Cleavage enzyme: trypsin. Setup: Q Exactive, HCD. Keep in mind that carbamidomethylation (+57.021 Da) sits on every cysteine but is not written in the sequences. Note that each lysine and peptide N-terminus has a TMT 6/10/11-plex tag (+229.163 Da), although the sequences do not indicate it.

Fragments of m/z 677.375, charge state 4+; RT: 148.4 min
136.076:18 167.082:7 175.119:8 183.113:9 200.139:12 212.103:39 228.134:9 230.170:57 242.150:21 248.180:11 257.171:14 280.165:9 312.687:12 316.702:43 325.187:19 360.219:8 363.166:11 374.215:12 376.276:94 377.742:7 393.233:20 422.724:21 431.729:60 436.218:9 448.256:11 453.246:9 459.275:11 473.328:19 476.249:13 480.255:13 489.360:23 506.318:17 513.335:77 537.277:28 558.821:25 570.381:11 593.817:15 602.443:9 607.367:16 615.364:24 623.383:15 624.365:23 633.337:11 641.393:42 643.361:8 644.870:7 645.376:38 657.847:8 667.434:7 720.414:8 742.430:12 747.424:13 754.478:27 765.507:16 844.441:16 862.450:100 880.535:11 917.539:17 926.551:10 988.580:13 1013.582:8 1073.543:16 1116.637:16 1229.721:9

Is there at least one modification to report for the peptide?
Yes - oxidation on M3.

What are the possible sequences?
YLM[Oxidation]ASDPNLQVLGAAYIQHK (99%)

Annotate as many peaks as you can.
- y1, 376.276
- y2, 513.335
- y2++, 257.171
- y3, 641.393
- y4, 754.478
- y4++, 377.742
- y5, 917.539
- y5++, 459.275
- y6, 988.580
- y8, 1116.637
- y8++, 558.821
- y9, 1229.721
- y9++, 615.364
- b1, 393.233
- b2, 506.318
- y3-H2O, 623.383
- y3-NH3, 624.365
- y3-NH3++, 312.687
- y11-NH3++, 720.414
- b5-CH4SO, 747.424
- b6-CH4SO, 862.450
- b8-CH4SO, 1073.543
- internal-LGA, 242.150
- internal-PNL, 325.187
- internal-GAAY, 363.166
- internal-PNLQ, 453.246
- internal-AYIQ, 476.249
- imm(Y), 136.076
- whole tag, 230.170

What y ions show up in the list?
y1, y2, y3, y4, y5, y6, y8 and y9.

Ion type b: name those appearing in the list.
b1 and b2.

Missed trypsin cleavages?
No site was missed.